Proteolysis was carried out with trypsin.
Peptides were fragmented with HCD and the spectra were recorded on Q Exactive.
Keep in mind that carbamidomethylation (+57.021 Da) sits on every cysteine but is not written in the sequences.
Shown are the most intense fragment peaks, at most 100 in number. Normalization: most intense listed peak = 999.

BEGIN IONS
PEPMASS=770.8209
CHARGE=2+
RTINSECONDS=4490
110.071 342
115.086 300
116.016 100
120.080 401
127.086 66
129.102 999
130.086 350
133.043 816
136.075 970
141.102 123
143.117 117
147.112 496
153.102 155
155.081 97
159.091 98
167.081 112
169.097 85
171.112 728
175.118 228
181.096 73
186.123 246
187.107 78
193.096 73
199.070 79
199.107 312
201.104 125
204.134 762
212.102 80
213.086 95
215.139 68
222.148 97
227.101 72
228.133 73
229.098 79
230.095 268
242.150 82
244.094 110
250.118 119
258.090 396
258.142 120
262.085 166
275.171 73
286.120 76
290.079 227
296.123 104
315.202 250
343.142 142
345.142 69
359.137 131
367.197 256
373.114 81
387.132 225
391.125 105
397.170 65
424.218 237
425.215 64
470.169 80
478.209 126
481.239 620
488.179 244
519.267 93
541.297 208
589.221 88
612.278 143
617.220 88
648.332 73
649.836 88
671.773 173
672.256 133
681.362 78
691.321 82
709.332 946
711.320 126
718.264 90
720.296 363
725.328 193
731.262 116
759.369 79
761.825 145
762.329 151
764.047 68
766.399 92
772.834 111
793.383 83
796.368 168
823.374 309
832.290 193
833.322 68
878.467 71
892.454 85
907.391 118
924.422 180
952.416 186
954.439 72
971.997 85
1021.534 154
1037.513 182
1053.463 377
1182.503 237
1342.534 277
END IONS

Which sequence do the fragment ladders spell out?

The precursor at m/z 770.8209, charge 2+, has a neutral mass of 1539.627 Da.

Stepping through the y ions from the C-terminus, beginning from water plus a proton (19.018):
y1 147.112: +128.094 = K
y2 204.134: +57.022 = G
y3 367.197: +163.063 = Y
y4 424.218: +57.021 = G
y5 481.239: +57.021 = G
y6 612.278: +131.039 = M
y7 709.332: +97.054 = P
y8 823.374: +114.042 = N
y9 952.416: +129.042 = E
y10 1053.463: +101.047 = T
y11 1182.503: +129.040 = E
y12 1342.534: +160.031 = C(+57.02)
MH+ - last y ion: 198.10 = a gap (could be P + T, in either order)

Stepping through the b ions from the N-terminus, beginning from a proton (1.007):
b2 199.107: +198.100 = a gap (could be P + T, in either order)
b3 359.137: +160.030 = C(+57.02)
b4 488.179: +129.042 = E
b5 589.221: +101.042 = T
b6 718.264: +129.043 = E

These steps get as far as <gap 198.100>CETENPMGGYGK, leaving the gaps open.

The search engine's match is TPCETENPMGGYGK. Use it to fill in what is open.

TP weighs 198.100, for the gap of 198.100.
Total: 1539.633 Da calculated, 1539.627 Da from the precursor.

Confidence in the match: very high, 99%
Fragment ions: 129.102 is y1-H2O, 130.086 is y1-NH3, 133.043 is immonium C(cam), 136.075 is immonium Y, 147.112 is y1, 171.112 is a2, 181.096 is b2-H2O, 186.123 is y2-H2O, 187.107 is y2-NH3, 199.107 is b2, 201.104 is PM-CO internal, 204.134 is y2, 212.102 is NP internal, 229.098 is PM internal, 230.095 is PC-CO internal, 244.094 is EN internal, 258.090 is PC internal, 262.085 is CE-CO internal, 286.120 is PMG internal, 290.079 is CE internal, 343.142 is NPM internal, 345.142 is TEN internal, 359.137 is b3, 367.197 is y3, 373.114 is CET-H2O internal, 387.132 is PCE internal, 391.125 is CET internal, 424.218 is y4, 470.169 is b4-H2O, 481.239 is y5, 488.179 is b4, 589.221 is b5, 612.278 is y6, 617.220 is PCETE internal, 671.773 is y12^2, 709.332 is y7, 718.264 is b6, 720.296 is y13^2, 731.262 is PCETEN internal, 823.374 is y8, 952.416 is y9, 1053.463 is y10, 1182.503 is y11, 1342.534 is y12